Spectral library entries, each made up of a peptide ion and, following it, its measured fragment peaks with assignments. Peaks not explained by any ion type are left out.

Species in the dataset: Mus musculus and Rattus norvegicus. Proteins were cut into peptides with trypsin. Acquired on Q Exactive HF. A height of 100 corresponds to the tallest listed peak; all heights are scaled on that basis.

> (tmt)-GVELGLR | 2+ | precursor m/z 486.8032
515.299:100 <b3>
175.118:97 <y1>
685.404:72 <b5>
230.169:66 <intact tag>
386.258:43 <b2>
287.190:41 <b1>
358.262:40 <a2>
158.091:39 <y1-17>
458.306:32 <y4>
628.382:29 <b4>
143.117:23 <internal LG-28>
271.175:21 <y2-17>
798.488:20 <b6>
259.195:11 <a1>
328.196:11 <y3-17>
112.086:8 <R-17 immonium>
229.117:7 <internal VE>
477.798:6 <precursor-18^2>
171.112:5 <internal LG>
Posterior probability: 0.98